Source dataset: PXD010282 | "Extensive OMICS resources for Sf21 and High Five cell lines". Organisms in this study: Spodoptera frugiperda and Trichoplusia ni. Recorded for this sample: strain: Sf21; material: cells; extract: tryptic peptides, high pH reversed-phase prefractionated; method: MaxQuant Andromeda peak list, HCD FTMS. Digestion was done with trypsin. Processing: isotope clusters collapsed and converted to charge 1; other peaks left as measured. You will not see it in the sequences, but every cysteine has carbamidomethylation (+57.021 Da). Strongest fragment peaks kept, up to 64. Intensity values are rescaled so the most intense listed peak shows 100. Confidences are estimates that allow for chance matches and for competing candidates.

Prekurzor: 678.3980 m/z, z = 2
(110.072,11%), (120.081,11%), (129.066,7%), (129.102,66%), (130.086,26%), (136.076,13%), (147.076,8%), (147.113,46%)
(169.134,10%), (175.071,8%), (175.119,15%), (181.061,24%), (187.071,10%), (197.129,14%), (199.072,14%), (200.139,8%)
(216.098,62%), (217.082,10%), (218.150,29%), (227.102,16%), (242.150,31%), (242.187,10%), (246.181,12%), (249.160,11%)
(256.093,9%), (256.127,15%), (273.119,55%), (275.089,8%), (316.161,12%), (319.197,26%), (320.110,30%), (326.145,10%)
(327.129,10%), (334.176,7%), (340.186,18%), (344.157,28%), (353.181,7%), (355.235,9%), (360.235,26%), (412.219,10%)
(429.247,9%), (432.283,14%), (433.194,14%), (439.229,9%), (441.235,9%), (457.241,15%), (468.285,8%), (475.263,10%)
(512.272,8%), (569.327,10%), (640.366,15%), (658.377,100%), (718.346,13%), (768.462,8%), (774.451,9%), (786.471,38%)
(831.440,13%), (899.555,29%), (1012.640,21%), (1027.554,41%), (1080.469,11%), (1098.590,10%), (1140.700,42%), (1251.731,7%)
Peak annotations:
- y_1, 147.113
- y_2, 218.150
- y_3, 319.197
- y_4, 432.283
- y_6, 658.377
- y_7, 786.471
- y_8, 899.555
- y_9, 1012.640
- y_11, 1140.700
- b_2, 216.098
- b_3, 273.119
- b_4, 344.157
- b_5, 457.241
- y_1-18, 129.102
- y_1-17, 130.086
- y_2-18, 200.139
- y_6-18, 640.366
- y_7-18, 768.462
- y_12-17, 1251.731
- b_2-17, 199.072
- b_3-17, 256.093
- b_4-18, 326.145
- b_4-17, 327.129
- b_5-18, 439.229
- a_4, 316.161
- a_5, 429.247
- GA internal, 129.066
- PE internal, 227.102
- GAL internal, 242.150
- LK internal, 242.187
- PEI internal, 340.186
- GALL internal, 355.235
- PEIT internal, 441.235
- LKPE internal, 468.285
- PEITA internal, 512.272
Proposed peptide: SQGALLKPEITAK
Confidence: confident
Lower-ranked matches: none
Mods: none
Error: -0.4 ppm
Matched intensity: 68%
Cleavages seen: 10 of 12
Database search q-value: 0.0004
Precursor neutral mass: 1354.781 Da